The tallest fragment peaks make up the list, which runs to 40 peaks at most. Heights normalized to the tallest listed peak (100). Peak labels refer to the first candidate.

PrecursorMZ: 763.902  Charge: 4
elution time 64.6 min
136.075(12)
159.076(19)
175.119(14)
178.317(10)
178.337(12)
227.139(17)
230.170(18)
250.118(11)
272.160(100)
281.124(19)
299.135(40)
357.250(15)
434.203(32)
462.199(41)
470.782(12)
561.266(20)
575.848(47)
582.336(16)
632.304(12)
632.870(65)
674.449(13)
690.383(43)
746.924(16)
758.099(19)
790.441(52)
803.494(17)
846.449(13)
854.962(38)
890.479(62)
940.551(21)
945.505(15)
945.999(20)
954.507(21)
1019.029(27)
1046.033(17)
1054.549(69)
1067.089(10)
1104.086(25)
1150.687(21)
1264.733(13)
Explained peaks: 175.119 is y1 | 674.449 is y4 | 803.494 is y5 | 940.551 is y6 | 470.782 is y6++ | 1150.687 is y8 | 575.848 is y8++ | 1264.733 is y9 | 632.870 is y9++ | 690.383 is y10++ | 746.924 is y11++ | 790.441 is y12++ | 854.962 is y13++ | 890.479 is y14++ | 954.507 is y15++ | 1019.029 is y16++ | 1054.549 is y17++ | 1104.086 is y18++ | 159.076 is b2 | 272.160 is b3 | 945.505 is b9 | 945.999 is y15-NH3++ | 1046.033 is y17-NH3++ | 281.124 is int. PSN-H2O | 299.135 is int. PSN | 462.199 is int. PSNY | 561.266 is int. PSNYV | 632.304 is int. PSNYVA | 136.075 is immonium Y | 230.170 is cleaved tag
Top hit: TGLIPSNYVAEQAESIDNPLHEAAK(tmt)R
Chance of being right: 0.99
Close rivals: n/a
Chemical formula: C130[13C]4H215N36[15N]O44; Monoisotopic mass: 3051.5828 Da; Cleavages seen: 17 of 25; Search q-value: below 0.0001; Protein match: Osteoclast-stimulating factor 1 (OSTF1, Q92882); Organism: Homo sapiens; Precursor neutral mass: 3051.579 Da

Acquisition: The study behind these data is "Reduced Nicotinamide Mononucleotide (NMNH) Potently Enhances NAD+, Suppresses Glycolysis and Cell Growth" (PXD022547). The analysed material came from Homo sapiens. Experimental condition: material: cultured cells. Peptides were generated by digestion with trypsin. Fragmentation: HCD; instrument: Orbitrap Fusion Lumos.